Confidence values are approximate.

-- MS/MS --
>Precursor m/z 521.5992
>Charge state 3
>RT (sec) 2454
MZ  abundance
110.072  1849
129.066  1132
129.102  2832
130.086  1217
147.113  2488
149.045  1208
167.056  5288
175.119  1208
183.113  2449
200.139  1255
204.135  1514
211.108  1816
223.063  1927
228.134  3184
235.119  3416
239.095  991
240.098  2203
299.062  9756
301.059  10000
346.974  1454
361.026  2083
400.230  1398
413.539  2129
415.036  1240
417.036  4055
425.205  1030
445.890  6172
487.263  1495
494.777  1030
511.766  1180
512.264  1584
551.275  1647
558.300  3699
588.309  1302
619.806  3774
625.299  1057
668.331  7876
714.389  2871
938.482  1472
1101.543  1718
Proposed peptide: LNPHYSHGVASPQR (confident)
Mods: none
Formula: C68H103N23O20
Explained intensity: 42%
Bonds covered: 9 of 13
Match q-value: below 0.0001
Precursor neutral mass: 1561.776 Da
Order taken from the database: L1-N2, S6-H7, G8-V9, P12-Q13
Ion assignments:
110.072,imm. H
175.119,y1
200.139,a2
211.108,b2-NH3
228.134,b2
400.230,y3
413.539,y11^3
425.205,b7^2
445.890,y12^3
487.263,y4
551.275,y10^2
558.300,y5
619.806,y11^2
668.331,y12^2
714.389,y7
938.482,y9
1101.543,y10

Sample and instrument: The biological material was derived from Drosophila melanogaster. Recorded for this sample: strain: S2R+; material: cells; genotype: control knockdown (lacZ dsRNA). Digestion was done with trypsin. Acquired on Q Exactive Plus with HCD.